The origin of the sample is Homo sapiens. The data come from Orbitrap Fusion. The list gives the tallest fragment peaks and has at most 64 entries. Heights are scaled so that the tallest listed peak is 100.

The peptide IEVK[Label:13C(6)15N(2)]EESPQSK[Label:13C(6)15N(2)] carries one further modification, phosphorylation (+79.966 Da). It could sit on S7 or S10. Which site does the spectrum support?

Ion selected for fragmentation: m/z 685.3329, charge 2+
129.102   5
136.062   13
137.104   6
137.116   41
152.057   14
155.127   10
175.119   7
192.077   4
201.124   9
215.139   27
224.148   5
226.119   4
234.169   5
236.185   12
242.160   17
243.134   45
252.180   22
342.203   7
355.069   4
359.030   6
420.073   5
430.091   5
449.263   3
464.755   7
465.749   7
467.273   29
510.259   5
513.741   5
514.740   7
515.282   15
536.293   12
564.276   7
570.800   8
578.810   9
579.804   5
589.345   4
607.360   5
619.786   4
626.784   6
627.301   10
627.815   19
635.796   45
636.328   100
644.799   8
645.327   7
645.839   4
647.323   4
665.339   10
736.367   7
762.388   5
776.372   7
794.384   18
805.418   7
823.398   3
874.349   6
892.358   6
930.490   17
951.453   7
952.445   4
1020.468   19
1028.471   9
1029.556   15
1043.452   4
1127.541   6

site: S7 | peptide: IEVK[Label:13C(6)15N(2)]EES[Phospho]PQSK[Label:13C(6)15N(2)]. When tested against y2 at 242.160 and y4 at 467.273, the placement at S7 holds and the placement at S10 does not.

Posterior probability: 99%
Ions assigned: 137.116 y1-18; 155.127 y1; 215.139 a2; 224.148 y2-18; 226.119 int(PQ); 236.185 int(VK[Label:13C(6)15N(2)]); 242.160 y2; 243.134 b2; 342.203 b3; 449.263 y4-18; 465.749 y8-98^2; 467.273 y4; 514.740 y8^2; 515.282 y9-98^2; 536.293 y5-98; 564.276 y9^2; 579.804 y10-98^2; 589.345 b5-18; 607.360 b5; 619.786 y10-18^2; 665.339 y6-98; 794.384 y7-98; 805.418 b7-98; 874.349 y7-18; 892.358 y7; 930.490 y8-98; 1028.471 y8; 1029.556 y9-98; 1127.541 y9